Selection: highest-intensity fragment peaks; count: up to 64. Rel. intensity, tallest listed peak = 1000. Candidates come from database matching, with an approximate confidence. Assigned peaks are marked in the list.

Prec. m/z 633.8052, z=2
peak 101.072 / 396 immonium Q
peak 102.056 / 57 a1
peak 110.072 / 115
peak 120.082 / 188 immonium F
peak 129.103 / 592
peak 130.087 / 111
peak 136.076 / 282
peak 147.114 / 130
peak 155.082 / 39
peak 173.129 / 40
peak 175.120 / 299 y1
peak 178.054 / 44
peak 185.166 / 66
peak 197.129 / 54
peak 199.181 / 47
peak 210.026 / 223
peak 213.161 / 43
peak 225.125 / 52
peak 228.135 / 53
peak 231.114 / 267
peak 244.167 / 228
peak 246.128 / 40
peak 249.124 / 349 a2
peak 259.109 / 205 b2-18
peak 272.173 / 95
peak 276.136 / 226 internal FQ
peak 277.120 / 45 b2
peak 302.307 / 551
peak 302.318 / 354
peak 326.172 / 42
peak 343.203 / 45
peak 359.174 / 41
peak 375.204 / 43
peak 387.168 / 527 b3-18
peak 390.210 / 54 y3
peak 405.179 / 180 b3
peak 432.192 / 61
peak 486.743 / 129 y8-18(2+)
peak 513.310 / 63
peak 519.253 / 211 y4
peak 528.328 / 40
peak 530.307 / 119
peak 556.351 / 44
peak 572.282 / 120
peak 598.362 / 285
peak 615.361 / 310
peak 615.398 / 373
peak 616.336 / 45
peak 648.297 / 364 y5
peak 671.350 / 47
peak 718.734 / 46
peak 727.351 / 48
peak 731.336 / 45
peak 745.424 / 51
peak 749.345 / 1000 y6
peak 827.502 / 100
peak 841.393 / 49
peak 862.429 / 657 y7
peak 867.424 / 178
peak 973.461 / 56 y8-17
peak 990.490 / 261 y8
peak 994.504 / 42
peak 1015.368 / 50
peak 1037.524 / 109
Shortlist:
#1 EFQLTEENTR [very high]
Molecular formula: C53H83N15O21
Monoisotopic mass: 1265.5888 Da
Error: +5.6 ppm
Protein: Mitochondrial poly(A) polymerase (MTPAP, F1MSM5)
Residues: 198-207
Species: Bos taurus
Residues whose order the peaks leave open: E1-F2, N8-T9

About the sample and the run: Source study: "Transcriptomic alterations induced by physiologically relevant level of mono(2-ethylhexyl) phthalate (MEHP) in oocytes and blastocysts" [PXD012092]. organism=Bos taurus. Digestion protease: trypsin. Acquisition instrument: Q Exactive.